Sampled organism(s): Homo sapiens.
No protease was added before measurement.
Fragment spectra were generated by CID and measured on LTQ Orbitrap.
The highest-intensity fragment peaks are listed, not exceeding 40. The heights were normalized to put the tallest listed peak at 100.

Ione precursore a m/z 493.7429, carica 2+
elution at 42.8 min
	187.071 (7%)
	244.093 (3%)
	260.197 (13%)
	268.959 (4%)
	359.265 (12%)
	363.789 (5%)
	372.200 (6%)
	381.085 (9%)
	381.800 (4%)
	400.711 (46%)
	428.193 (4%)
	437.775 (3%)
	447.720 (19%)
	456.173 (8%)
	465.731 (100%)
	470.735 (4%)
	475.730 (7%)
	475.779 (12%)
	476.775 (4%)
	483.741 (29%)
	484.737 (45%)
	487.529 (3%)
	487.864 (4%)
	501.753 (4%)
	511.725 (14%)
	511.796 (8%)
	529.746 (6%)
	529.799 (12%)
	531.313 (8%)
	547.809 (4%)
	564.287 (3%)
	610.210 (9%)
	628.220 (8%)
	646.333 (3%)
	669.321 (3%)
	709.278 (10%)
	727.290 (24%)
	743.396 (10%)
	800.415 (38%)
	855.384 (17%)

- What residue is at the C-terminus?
  Leucine or isoleucine, i.e. L/I.

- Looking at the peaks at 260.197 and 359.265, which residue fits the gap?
  The residue mass of valine (V) is 99.068, which matches the gap of 99.068.

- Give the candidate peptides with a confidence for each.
  GEGPDGDVKL
ID confidence: almost certain

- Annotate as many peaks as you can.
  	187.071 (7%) b2
	244.093 (3%) b3
	260.197 (13%) y2
	268.959 (4%) unassigned
	359.265 (12%) y3
	363.789 (5%) unassigned
	372.200 (6%) y7++
	381.085 (9%) unassigned
	381.800 (4%) unassigned
	400.711 (46%) y8++
	428.193 (4%) b9++
	437.775 (3%) unassigned
	447.720 (19%) unassigned
	456.173 (8%) b5
	465.731 (100%) unassigned
	470.735 (4%) unassigned
	475.730 (7%) unassigned
	475.779 (12%) unassigned
	476.775 (4%) unassigned
	483.741 (29%) unassigned
	484.737 (45%) p-H2O++
	487.529 (3%) unassigned
	487.864 (4%) unassigned
	501.753 (4%) unassigned
	511.725 (14%) unassigned
	511.796 (8%) unassigned
	529.746 (6%) unassigned
	529.799 (12%) unassigned
	531.313 (8%) y5
	547.809 (4%) unassigned
	564.287 (3%) unassigned
	610.210 (9%) b7-H2O
	628.220 (8%) b7
	646.333 (3%) unassigned
	669.321 (3%) unassigned
	709.278 (10%) b8-H2O
	727.290 (24%) b8
	743.396 (10%) y7
	800.415 (38%) y8
	855.384 (17%) b9

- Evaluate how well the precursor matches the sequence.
  Using the theoretical m/z of 493.7431, one obtains an error of -0.4 ppm.

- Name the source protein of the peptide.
  Neuroblast differentiation-associated protein AHNAK (AHNAK, Q09666), residues 2653 to 2662.